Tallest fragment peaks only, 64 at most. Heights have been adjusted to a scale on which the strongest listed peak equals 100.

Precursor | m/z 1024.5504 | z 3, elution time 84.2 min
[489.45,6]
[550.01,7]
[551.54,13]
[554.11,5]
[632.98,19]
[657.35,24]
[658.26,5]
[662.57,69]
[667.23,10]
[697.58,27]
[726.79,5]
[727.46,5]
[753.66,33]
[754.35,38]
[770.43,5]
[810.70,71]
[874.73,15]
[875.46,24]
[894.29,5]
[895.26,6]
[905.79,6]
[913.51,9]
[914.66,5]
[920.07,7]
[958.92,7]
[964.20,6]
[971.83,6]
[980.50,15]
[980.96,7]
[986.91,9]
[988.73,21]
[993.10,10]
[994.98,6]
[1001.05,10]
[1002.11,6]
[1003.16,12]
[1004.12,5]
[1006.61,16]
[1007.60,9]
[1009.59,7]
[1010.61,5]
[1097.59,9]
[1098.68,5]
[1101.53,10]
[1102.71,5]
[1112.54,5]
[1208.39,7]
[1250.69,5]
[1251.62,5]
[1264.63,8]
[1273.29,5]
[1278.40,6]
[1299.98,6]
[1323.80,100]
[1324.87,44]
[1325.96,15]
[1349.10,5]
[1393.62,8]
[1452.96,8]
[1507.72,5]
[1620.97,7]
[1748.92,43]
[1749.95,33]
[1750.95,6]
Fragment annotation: y2 = 489.45 | y4 = 657.35 | y5 = 770.43 | y8 = 1097.59 | y10 = 1323.80 | y10++ = 662.57 | y11 = 1452.96 | y11++ = 726.79 | b8 = 1101.53 | b8++ = 551.54 | b9 = 1264.63 | b9++ = 632.98 | b10 = 1393.62 | b10++ = 697.58 | b11++ = 754.35 | b12++ = 810.70 | b13 = 1748.92 | b13++ = 874.73 | b19++ = 1208.39 | y4 isotope = 658.26 | y8 isotope = 1098.68 | b8 isotope = 1102.71 | y10 isotope = 1324.87 | b13 isotope = 1749.95
Sequences that fit:
#1 (+229.16)-ETEDVNLAYEILEPEPTEIPALK(+229.16) 0.90
Modified residues: a TMT 6/10/11-plex tag on the N-terminus and a TMT 6/10/11-plex tag on K23; Molecular formula: C133[13C]8H225N27[15N]2O46; Calculated mass: 3070.6368 Da; Precursor error: -2.4 ppm; Matched intensity: 62%; Backbone bonds with an ion: 10 of 22; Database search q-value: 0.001; Taxon: Mus musculus; Precursor neutral mass: 3070.629 Da

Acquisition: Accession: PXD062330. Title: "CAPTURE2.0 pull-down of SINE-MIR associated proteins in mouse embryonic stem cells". Taxonomy: Mus musculus. Sample details: strain: embryonic stem cells; material: cells; extract: CAPTURE2.0 biotin pull-down (biotinylated dCas9 with MIR-targeting sgRNAs). The enzyme used for digestion was trypsin. Fragmentation was carried out by CID, with Orbitrap Eclipse as the instrument. The fragment scans are low resolution (about ±0.5 m/z).